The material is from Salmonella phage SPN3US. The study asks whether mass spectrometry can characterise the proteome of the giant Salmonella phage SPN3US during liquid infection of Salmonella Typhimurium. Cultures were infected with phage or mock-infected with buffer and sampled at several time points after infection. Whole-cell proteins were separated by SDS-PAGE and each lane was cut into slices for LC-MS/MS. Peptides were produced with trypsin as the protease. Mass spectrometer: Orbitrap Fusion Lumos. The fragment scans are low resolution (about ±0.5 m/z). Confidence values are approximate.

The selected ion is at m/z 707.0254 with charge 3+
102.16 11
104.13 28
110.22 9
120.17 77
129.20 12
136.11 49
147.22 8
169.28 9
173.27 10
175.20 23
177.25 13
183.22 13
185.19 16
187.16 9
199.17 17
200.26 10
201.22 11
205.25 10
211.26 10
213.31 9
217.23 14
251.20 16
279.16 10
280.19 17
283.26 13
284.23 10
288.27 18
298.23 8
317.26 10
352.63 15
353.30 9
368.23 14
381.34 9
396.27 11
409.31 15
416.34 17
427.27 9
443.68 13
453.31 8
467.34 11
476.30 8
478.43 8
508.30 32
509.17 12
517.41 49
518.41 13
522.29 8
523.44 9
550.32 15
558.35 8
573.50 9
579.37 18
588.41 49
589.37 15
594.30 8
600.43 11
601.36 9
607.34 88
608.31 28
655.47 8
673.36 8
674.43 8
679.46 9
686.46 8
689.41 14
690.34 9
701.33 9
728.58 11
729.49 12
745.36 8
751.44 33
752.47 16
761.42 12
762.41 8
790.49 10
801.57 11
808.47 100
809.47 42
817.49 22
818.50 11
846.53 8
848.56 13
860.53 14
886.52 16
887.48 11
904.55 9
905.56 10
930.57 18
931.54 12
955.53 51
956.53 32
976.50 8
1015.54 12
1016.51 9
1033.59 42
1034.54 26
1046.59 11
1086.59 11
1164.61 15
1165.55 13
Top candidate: IHAE[Carbamidomethyl]VPLSEMFGYATQLR 45% or IH[Carbamidomethyl]AEVPLSEMFGYATQLR 20%
Same sequence; the site is what is uncertain.
Measured neutral mass: 2118.054 Da
Fragment annotation for the first candidate: 808.47 [y7]; 607.34 [b5]; 120.17 [imm F]; 955.53 [y8]; 517.41 [y4]; 588.41 [y5]; 136.11 [imm Y]; 809.47 [y7 iso1]; 1033.59 [b9]; 751.44 [y6]; 508.30 [b4]; 956.53 [y8 iso1]; 104.13 [imm M]; 1034.54 [b9 iso1]; 175.20 [y1]; 817.49 [b7]; 579.37 [a5]; 288.27 [y2]; 416.34 [y3]; 752.47 [y6 iso1]; 251.20 [b2]; 886.52 [b8-H2O]; 409.31 [b7++]; 1164.61 [b10]; 1165.55 [b10 iso1]; 518.41 [y4 iso1]; 1015.54 [b9-H2O]; 509.17 [b4 iso1]; 1086.59 [y9]; 818.50 [b7 iso1]; 887.48 [b8-H2O iso1]; 790.49 [y7-H2O]; 110.22 [imm H]; 904.55 [b8]; 1016.51 [b9-H2O iso1]; 701.33 [p-H2O+++]; 478.43 [y8++]; 686.46 [b6-H2O]